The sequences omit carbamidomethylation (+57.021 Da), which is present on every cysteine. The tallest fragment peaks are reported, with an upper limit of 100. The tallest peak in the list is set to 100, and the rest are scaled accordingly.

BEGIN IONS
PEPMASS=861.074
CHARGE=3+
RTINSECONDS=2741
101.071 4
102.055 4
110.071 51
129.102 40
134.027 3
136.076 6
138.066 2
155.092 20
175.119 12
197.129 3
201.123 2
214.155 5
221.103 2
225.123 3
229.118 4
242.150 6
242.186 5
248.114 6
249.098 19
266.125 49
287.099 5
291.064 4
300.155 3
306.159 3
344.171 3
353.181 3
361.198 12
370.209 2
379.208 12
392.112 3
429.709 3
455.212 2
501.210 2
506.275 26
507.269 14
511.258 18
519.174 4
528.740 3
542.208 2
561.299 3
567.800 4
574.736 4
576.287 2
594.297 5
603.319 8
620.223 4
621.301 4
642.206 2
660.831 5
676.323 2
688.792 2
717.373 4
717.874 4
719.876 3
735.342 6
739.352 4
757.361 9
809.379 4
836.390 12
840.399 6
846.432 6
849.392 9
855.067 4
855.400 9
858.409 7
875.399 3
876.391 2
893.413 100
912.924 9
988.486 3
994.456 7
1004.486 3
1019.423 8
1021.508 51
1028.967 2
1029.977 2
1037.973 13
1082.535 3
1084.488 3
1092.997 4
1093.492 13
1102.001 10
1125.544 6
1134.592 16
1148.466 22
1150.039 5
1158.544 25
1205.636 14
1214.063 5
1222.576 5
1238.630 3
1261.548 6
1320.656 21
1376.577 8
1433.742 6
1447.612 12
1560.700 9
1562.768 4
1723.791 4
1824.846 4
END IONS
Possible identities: unassigned

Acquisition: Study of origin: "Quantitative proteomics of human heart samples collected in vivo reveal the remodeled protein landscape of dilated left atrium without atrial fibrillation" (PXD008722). The sample originates from Homo sapiens. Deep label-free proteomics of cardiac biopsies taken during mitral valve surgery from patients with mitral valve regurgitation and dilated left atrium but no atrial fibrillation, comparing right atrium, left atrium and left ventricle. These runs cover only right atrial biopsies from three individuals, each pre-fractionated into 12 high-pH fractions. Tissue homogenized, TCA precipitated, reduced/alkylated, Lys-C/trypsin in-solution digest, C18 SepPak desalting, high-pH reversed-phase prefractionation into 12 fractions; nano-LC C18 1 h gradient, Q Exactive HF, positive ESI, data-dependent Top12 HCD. Conditions of this sample: material: right atrium biopsy; clinical group: mitral valve regurgitation; fraction: 11. Peptides were generated by digestion with trypsin. The spectra were recorded with HCD fragmentation.